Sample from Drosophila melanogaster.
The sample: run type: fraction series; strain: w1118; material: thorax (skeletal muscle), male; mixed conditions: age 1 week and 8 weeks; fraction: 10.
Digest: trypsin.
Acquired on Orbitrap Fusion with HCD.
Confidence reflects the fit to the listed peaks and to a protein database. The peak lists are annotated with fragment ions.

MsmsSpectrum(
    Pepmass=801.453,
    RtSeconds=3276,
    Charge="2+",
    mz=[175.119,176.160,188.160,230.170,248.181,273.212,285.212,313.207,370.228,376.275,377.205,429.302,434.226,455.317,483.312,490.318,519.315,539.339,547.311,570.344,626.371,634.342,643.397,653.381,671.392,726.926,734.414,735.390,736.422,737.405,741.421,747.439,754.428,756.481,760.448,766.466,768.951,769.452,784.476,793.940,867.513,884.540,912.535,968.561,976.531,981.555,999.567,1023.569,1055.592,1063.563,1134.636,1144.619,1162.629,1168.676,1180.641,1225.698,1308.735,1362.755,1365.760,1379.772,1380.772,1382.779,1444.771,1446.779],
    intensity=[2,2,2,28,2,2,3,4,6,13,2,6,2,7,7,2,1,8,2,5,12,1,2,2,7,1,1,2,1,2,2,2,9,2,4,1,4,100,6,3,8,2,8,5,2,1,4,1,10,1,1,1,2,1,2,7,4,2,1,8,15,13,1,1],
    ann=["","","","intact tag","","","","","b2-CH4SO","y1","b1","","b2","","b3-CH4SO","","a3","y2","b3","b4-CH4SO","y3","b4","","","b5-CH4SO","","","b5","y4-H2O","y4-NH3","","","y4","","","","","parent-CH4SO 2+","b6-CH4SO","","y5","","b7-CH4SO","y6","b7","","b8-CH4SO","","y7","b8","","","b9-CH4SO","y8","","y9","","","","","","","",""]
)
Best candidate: (+229.16)-M(+15.99)GISTLQSYK(+229.16), probability 99%
Modifications: a TMT 6/10/11-plex tag on the N-terminus, oxidation on M1 and a TMT 6/10/11-plex tag on K10
Calculated monoisotopic mass: 1600.8900 Da
Intensity explained: 71%
Cleavages seen: 9 of 9
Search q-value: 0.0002
Residues whose order the peaks leave open: none